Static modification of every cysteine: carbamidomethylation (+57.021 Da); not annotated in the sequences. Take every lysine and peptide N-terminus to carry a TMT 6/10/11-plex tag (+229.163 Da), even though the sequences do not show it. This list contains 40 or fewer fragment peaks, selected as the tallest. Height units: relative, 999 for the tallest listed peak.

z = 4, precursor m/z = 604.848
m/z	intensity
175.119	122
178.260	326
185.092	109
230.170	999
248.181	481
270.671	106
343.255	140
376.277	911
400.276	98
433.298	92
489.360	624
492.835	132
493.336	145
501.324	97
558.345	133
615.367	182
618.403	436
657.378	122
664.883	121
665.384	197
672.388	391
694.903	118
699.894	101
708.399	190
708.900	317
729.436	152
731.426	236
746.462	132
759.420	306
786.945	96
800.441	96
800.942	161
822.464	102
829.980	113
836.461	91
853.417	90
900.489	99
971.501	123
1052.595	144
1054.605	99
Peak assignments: y1 (376.277); y2 (489.360); y3 (618.403); y4 (746.462); b1 (343.255); b2 (400.276); b3 (501.324); b4 (558.345); b5 (615.367); b6 (672.388); b7 (759.420); b9 (971.501); b10^2+ (664.883); b11^2+ (708.399); b13^2+ (800.441); y4-NH3 (729.436); a7 (731.426); SP internal (185.092); SPDK internal (657.378); intact tag (230.170); b10^2+ iso1 (665.384); b11^2+ iso1 (708.900); b13^2+ iso1 (800.942)
Sequence: LGTGGGSPDKSPSAQELK - high, 99%
Theoretical neutral mass: 2415.3578 Da
Cleavages seen: 15 of 17
Protein: E3 ubiquitin-protein ligase CHIP (A0A8C2MRQ3)
Protein positions: 13-30
Order taken from the database: P8-D9, P12-S13

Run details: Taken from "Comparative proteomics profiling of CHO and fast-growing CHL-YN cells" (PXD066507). The biological source of the sample is Cricetulus griseus. Conditions of this sample: tmt channels: CHO-K1-IgG cells, CHL-YN-IgG cells, lung tissue (triplicates); fraction: 12. The enzyme used for digestion was trypsin. Recorded with HCD fragmentation (instrument: Orbitrap Fusion Lumos).